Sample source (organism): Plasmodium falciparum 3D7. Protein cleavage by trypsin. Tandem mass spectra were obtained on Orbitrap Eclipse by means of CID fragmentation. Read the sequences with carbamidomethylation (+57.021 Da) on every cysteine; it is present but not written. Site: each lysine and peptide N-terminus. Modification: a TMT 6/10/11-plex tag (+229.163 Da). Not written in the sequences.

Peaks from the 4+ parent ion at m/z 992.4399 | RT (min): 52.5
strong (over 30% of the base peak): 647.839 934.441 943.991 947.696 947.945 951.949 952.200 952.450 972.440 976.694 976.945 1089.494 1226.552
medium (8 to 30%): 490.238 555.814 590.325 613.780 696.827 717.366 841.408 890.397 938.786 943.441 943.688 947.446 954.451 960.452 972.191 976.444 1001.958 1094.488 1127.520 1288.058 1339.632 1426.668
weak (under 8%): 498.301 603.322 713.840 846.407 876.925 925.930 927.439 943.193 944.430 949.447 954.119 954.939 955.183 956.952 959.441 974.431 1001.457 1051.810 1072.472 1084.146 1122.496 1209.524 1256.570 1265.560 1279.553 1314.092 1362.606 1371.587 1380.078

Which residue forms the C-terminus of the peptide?
Residue: arginine (R).

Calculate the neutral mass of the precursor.
3965.730 Da, which is the difference m/z − 1.00728 multiplied by 4.

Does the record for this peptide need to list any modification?
Reportable modification: yes; phosphorylation on S7 and oxidation on M16.

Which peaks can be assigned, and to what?
490.24  y4+
603.32  y5+
717.37  y6+
846.41  y7+
960.45  y8+
1089.49  y9+
1226.55  y10+
613.78  y10++
1339.63  y11+
1426.67  y12+
713.84  y12++
944.43  y16++
1001.46  y17++
1094.49  y19++
1288.06  y23++
498.30  b5++
555.81  b6++
696.83  b8++
890.40  b12++
1084.15  b25+++
1072.47  y9-NH3+
1209.52  y10-NH3+
1279.55  y23-NH3++
1380.08  y25-H3PO4++
590.33  b7-H3PO4++
647.84  b8-H3PO4++
841.41  b12-H3PO4++
876.93  b13-H3PO4++
934.44  b14-H3PO4++
974.43  b14-H2O++
976.44  parent-CH4SO++++
976.69  parent-CH4SO++++ iso1
976.95  parent-CH4SO++++ iso2
1001.96  y17++ iso1

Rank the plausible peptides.
SSAYKDS(ph)DTGNDADNM(ox)NSLSIHENENISNNR, probability 0.90 or S(ph)SAYKDSDTGNDADNM(ox)NSLSIHENENISNNR, probability 0.05
The fragments leave the site open.

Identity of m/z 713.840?
Assignment for m/z 713.840: y12++, i.e. the last 12 residues (SIHENENISNNR), charge 2+.

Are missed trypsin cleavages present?
1 left uncut: after K5.

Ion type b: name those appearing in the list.
b5, b6, b8, b12 and b25.